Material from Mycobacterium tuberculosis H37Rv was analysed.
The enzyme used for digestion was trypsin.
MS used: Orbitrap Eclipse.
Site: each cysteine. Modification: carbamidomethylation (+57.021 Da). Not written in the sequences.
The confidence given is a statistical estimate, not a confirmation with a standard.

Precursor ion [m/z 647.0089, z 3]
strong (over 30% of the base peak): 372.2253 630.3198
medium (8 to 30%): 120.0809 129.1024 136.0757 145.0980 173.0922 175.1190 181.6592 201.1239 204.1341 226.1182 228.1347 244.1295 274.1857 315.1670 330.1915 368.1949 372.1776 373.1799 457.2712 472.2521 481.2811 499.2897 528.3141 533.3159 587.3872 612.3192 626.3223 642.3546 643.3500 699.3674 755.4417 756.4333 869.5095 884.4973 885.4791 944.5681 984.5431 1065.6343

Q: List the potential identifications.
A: TAAAALAEEGAVELNGVPAGK
Chance of being right: 0.99

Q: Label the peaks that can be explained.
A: 129.1024 y1-H2O, 145.0980 a2, 173.0922 b2, 204.1341 y2, 226.1182 b3-H2O, 228.1347 int LN, 244.1295 b3, 315.1670 b4, 368.1949 b5-H2O, 372.2253 y4, 481.2811 b6-H2O, 499.2897 b6, 528.3141 y6, 612.3192 y13-NH3++, 642.3546 y7, 699.3674 b8, 755.4417 y8

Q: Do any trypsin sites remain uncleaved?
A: Missed sites: 0.